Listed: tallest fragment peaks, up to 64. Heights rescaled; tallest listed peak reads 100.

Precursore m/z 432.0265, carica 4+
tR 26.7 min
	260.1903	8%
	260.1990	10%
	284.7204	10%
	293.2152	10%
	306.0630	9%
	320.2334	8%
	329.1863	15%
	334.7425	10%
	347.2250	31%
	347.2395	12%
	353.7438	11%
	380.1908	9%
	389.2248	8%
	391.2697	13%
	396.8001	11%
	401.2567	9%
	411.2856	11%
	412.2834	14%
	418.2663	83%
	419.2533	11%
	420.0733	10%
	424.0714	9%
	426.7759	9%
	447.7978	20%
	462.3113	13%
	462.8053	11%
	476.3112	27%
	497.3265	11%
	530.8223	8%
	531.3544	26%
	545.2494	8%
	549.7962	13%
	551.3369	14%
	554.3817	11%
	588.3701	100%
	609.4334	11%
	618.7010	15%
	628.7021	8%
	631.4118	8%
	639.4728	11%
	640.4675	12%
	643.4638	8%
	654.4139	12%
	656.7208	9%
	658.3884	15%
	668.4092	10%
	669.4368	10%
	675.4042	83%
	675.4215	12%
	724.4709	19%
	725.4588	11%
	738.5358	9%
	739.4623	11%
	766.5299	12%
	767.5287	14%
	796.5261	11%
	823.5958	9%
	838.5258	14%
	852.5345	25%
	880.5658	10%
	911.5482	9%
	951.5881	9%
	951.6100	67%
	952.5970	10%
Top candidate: VKRVAIVGAGVSGLASIK (confidence 99%)
PTMs: none
Elemental formula: C77H141N23O21
Share of listed intensity explained: 49%
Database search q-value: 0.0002
Protein: Flavin-containing monooxygenase 1 (Fmo1, P50285)
Taxon: Mus musculus
Precursor neutral mass: 1724.077 Da
Order not fixed by the main ion series: V1-A5, I6-V7, I17-K18
What each peak is:
260.1990: y2
347.2250: y3
412.2834: b8++
418.2663: y4
447.7978: b9++
476.3112: b10++
531.3544: y5
554.3817: b5
588.3701: y6
654.4139: b14++
658.3884: y7-NH3
675.4042: y7
738.5358: a7
766.5299: b7
951.6100: b10

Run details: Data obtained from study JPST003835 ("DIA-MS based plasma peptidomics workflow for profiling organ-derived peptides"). Taxon: Mus musculus. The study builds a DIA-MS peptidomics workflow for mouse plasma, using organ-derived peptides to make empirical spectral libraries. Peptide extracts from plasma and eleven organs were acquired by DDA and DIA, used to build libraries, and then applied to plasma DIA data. Recorded for this sample: material: liver; extract: endogenous peptide extract. No protease digestion was performed before the peptides were measured. Instrument for these spectra: timsTOF HT.